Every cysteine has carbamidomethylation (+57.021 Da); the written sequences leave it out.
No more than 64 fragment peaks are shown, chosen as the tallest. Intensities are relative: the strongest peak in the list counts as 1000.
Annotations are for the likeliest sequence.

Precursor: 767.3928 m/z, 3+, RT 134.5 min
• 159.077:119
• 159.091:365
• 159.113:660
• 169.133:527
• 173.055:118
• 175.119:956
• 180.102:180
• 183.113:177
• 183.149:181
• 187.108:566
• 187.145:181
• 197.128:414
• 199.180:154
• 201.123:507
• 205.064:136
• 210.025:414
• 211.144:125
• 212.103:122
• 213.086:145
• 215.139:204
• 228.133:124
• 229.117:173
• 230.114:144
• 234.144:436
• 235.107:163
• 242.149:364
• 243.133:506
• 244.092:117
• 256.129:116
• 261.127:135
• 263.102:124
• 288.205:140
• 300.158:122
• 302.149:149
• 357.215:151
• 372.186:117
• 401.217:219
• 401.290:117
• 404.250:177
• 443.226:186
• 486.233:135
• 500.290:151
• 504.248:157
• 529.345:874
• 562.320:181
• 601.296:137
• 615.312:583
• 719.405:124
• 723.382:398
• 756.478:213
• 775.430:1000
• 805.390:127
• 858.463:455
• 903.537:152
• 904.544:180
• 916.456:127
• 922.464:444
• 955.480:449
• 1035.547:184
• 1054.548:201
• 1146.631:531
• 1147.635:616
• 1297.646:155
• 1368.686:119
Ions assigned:
m/z 234.144: y2
m/z 404.250: y4
m/z 562.320: y6
m/z 775.430: y9
m/z 922.464: y10
m/z 1035.547: y11
m/z 1297.646: y13
m/z 187.108: b2
m/z 357.215: b4
m/z 504.248: b5
m/z 601.296: b6
m/z 805.390: b8
m/z 858.463: y10-CH4SO
m/z 486.233: b5-H2O
m/z 159.113: a2
m/z 212.103: int(SAA-H2O)
m/z 230.114: int(SAA)
m/z 242.149: int(AAV)
m/z 302.149: int(PGF)
m/z 401.217: int(PGFV)
m/z 500.290: int(PGFVV)
m/z 615.312: int(PGFVVD)
Best candidate: SVLGM(ox)PGFVVDFLM(ox)GGVSAAVSK, probability 0.99
Mods: oxidation on M5 and oxidation on M14 | Calculated monoisotopic mass: 2299.1592 Da | Mass error: -1.2 ppm | Bond coverage: 12 of 22 | Order not fixed by the main ion series: S1-V2, L3-G4, G7-F8, D11-F12, G15-V17, S18-A19, A20-V21, S22-K23

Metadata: Sample conditions: material: archaeological vase residue (pulverized pottery); extract: SDS digest with trypsin (S-Trap). Digest: trypsin. Instrument = Q Exactive Plus; fragmentation = HCD.